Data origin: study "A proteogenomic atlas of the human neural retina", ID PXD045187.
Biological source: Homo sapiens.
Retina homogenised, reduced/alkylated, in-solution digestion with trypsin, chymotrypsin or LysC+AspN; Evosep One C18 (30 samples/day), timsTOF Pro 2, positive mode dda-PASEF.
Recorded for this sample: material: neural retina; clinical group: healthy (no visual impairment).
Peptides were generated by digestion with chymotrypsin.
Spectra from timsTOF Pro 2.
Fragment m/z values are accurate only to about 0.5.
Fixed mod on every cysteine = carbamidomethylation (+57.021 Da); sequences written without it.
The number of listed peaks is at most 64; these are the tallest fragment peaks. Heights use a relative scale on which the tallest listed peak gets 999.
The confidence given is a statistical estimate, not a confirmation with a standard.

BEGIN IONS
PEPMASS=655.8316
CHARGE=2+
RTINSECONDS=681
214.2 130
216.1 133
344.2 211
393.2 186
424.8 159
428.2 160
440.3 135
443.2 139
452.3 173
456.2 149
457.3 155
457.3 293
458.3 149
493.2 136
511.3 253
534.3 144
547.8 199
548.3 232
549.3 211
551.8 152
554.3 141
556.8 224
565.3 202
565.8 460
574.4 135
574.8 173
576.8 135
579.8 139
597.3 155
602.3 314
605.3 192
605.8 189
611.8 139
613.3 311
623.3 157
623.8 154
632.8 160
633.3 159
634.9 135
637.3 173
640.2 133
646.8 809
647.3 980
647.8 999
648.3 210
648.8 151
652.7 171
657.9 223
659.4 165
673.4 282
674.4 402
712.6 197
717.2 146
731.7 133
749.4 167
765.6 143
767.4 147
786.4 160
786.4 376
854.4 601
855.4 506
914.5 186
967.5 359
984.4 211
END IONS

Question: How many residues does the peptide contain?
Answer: 11 amino acid residues.

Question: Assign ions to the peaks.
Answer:
  854.4 y7
  967.5 y8 +L
  548.3 y9^2 +Q
  605.3 y10^2 +N
  216.1 b2 +TN
  344.2 b3 +Q
  457.3 b4 +L
  440.3 b4-17
  511.3 b5-17
  767.4 b7-18
  984.4 b9-17
  646.8 precursor-18^2

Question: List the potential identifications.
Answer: TNQLAKETDKY (almost certain, 99%)

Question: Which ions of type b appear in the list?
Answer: b2, b3 and b4.